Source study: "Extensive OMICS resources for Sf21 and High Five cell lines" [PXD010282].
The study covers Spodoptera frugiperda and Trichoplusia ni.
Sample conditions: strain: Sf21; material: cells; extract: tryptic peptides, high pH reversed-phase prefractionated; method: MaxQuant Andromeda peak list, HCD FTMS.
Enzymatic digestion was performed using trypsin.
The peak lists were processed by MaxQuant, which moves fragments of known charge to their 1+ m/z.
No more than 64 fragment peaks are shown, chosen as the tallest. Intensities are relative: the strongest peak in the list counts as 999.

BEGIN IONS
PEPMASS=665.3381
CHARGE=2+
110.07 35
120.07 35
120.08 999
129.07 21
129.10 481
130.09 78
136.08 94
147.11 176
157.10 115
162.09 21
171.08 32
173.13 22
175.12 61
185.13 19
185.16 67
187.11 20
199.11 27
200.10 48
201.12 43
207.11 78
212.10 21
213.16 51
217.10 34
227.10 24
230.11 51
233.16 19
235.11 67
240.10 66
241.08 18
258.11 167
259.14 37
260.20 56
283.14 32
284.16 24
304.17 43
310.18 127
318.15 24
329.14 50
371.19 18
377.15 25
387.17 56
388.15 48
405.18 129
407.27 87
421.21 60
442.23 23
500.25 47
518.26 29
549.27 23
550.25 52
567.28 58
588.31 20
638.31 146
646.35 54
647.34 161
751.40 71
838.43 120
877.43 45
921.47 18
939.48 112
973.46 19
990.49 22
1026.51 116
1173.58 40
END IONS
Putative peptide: GVFSTSLAQEYK
Estimated confidence: near certain, 99%
Alternative assignments: none found
Modifications: none
Intensity explained: 72%
Bond coverage: 9 of 11
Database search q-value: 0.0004
Neutral mass: 1328.662 Da
Order not fixed by the main ion series: G1-V2, Q9-E10
Fragment annotation: 120.08 = F immonium | 129.10 = a2 | 130.09 = y1-NH3 | 136.08 = Y immonium | 147.11 = y1 | 157.10 = b2 | 173.13 = internal SL-CO | 185.13 = internal LA | 200.10 = internal AQ | 201.12 = internal SL | 207.11 = internal FS-CO | 217.10 = internal FS-H2O | 230.11 = internal QE-CO | 235.11 = internal FS | 240.10 = internal QE-H2O | 258.11 = internal QE | 304.17 = b3 | 310.18 = y2 | 329.14 = internal AQE | 421.21 = y3-H2O | 442.23 = internal LAQE | 549.27 = y4-H2O | 550.25 = y4-NH3 | 567.28 = y4 | 638.31 = y5 | 751.40 = y6 | 838.43 = y7 | 921.47 = y8-H2O | 939.48 = y8 | 1026.51 = y9 | 1173.58 = y10